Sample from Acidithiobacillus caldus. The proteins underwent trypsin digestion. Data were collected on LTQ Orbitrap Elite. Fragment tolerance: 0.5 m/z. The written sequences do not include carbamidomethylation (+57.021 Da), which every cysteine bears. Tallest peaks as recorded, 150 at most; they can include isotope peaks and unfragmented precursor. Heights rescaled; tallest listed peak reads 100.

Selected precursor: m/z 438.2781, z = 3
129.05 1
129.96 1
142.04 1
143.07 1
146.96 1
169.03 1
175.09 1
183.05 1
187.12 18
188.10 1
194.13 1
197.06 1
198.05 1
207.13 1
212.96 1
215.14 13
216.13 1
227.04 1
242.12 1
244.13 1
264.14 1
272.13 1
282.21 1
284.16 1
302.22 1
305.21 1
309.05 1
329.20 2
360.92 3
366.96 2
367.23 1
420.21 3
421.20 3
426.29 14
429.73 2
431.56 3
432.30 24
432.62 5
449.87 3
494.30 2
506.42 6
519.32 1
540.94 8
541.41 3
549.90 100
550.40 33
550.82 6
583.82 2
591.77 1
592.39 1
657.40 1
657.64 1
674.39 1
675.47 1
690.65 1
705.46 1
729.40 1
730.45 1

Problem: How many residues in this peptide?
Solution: It has 12 residues.

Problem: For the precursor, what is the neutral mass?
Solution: Using (m/z − 1.00728) × 3, the mass is 1311.812 Da.

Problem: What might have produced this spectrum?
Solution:
  TLSIIKPDAVKK: 99%

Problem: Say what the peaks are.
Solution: 449.87 = y8++, 506.42 = y9++, 549.90 = y10++, 215.14 = b2, 540.94 = y10-H2O++, 187.12 = a2, 432.30 = p-H2O+++

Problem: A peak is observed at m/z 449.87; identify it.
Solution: What appears at m/z 449.87 is y8++, namely the last 8 residues (IKPDAVKK), charge 2+.

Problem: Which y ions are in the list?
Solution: y8, y9 and y10.

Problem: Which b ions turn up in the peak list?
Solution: b2.

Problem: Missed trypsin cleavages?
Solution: 1 missed: after K11.